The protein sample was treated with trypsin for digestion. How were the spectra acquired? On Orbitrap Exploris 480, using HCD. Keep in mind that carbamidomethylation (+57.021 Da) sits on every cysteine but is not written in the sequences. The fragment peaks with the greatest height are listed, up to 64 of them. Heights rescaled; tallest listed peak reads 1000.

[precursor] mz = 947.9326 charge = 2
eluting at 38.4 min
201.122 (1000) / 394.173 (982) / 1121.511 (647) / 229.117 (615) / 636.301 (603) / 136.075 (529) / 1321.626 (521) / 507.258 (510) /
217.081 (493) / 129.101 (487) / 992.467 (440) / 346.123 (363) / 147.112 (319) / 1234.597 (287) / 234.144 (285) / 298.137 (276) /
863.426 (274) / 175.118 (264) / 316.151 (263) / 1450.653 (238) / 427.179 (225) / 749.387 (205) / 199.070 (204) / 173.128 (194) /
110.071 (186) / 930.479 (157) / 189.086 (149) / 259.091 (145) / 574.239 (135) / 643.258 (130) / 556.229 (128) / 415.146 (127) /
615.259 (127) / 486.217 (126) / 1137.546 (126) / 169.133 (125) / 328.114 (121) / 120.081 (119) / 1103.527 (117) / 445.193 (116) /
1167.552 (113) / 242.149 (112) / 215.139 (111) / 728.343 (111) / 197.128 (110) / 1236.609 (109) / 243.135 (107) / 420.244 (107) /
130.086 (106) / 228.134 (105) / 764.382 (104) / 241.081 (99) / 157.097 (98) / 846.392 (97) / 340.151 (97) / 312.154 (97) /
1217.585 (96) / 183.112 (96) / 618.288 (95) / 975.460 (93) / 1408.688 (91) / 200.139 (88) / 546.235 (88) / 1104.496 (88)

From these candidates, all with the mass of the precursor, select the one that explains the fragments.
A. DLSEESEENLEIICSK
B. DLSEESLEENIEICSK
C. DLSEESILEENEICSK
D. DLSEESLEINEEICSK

Choose B, DLSEESLEENIEICSK.

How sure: high, 99%
Annotation:
201.122 → a(2)
394.173 → y(3)
1121.511 → y(9)
229.117 → b(2)
636.301 → y(5)
1321.626 → y(11)
507.258 → y(4)
217.081 → int. SE
129.101 → y(1)-18
992.467 → y(8)
346.123 → int. SEE
147.112 → y(1)
1234.597 → y(10)
234.144 → y(2)
298.137 → b(3)-18
863.426 → y(7)
316.151 → b(3)
1450.653 → y(12)
427.179 → b(4)-18
749.387 → y(6)
199.070 → int. SE-18
189.086 → int. SE-28
259.091 → int. EE
574.239 → b(5)
643.258 → b(6)-18
556.229 → b(5)-18
486.217 → int. LEEN
328.114 → int. SEE-18
445.193 → b(4)
215.139 → int. LE-28
243.135 → int. LE
130.086 → y(1)-17
228.134 → int. NI
241.081 → int. EE-18
846.392 → y(7)-17
618.288 → y(5)-18
200.139 → int. NI-28
1104.496 → y(9)-17